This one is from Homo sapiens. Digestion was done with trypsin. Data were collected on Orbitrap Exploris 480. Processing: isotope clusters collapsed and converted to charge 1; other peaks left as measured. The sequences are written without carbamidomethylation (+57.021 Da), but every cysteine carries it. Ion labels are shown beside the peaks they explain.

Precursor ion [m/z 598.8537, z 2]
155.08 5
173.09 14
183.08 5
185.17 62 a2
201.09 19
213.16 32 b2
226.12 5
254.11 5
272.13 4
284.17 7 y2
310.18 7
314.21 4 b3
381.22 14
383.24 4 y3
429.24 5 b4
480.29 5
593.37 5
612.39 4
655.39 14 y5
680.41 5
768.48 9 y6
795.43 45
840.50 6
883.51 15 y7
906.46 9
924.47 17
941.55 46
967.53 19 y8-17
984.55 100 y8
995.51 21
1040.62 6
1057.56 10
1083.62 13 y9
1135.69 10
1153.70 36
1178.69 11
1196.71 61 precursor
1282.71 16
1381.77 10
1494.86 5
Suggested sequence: LVTDLTK[Carbamyl]VHK, probability 90%
Mods: carbamylation on K7 | Precursor error: +0.3 ppm | Backbone bonds with an ion: 7 of 9 | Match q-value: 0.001 | Source protein: Albumin (ALB, P02769) | Order not shown by the fragments: T6-K7, H9-K10